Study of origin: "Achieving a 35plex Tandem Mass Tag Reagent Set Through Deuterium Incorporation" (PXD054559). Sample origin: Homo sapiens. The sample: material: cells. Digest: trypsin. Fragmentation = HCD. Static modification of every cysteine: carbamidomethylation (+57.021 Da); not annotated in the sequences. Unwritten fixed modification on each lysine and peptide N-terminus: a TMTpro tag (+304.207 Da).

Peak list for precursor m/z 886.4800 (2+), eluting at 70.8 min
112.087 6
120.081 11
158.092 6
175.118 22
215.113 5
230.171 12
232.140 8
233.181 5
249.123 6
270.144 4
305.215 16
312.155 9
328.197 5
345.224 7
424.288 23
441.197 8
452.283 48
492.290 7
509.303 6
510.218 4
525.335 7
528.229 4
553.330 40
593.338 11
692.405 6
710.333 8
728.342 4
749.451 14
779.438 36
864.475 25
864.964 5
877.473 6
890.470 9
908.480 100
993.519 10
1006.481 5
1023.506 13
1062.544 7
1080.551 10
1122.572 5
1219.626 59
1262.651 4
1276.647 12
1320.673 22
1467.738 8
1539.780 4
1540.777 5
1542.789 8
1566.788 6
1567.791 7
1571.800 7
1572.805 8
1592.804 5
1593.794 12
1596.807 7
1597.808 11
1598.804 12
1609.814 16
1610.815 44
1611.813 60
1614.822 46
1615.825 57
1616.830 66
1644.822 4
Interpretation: FTPVDESVTFIGR [confident, 99%]
Mass error: -1.3 ppm
Backbone bonds with an ion: 12 of 12
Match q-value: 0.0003
Assigned peaks: 175.118 = y1, 232.140 = y2, 345.224 = y3, 492.290 = y4, 593.338 = y5, 692.405 = y6, 779.438 = y7, 908.480 = y8, 1023.506 = y9, 1122.572 = y10, 1219.626 = y11, 1320.673 = y12, 452.283 = b1, 553.330 = b2, 749.451 = b4, 864.475 = b5, 993.519 = b6, 1080.551 = b7, 158.092 = y1-NH3, 215.113 = y2-NH3, 328.197 = y3-NH3, 890.470 = y8-H2O, 1006.481 = y9-NH3, 1062.544 = b7-H2O, 1262.651 = b9-H2O, 424.288 = a1, 525.335 = a2, 877.473 = precursor-H2O++, 249.123 = int TF, 312.155 = int PVD, 441.197 = int PVDE, 528.229 = int PVDES, 112.087 = imm R-NH3, 120.081 = imm F, 305.215 = cleaved tag